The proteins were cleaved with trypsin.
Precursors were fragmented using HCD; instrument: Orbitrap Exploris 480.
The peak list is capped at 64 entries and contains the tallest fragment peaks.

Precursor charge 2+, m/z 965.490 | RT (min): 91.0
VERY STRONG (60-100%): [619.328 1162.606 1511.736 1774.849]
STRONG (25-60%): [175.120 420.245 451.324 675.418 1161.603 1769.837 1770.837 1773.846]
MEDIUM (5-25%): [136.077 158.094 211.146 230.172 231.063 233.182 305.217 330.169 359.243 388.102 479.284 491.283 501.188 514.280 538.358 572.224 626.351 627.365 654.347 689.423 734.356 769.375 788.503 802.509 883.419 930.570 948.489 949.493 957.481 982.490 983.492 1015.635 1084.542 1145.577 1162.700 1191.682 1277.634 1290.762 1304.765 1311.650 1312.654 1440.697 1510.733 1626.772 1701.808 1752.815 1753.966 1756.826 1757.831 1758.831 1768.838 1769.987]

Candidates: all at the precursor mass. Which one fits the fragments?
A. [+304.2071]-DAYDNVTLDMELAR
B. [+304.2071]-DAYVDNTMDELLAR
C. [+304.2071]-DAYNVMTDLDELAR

Candidate A: [+304.2071]-DAYDNVTLDMELAR.

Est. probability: 99%
Explained peaks:
136.077	immonium Y
158.094	y1-17
175.120	y1
305.217	tag ion
330.169	int TLD
359.243	y3
420.245	b1
491.283	b2
619.328	y5
626.351	a3
654.347	b3
734.356	y6
769.375	b4
883.419	b5
948.489	y8
949.493	y8 M+1
982.490	b6
983.492	b6 M+1
1161.603	y10
1311.650	b9
1510.733	y13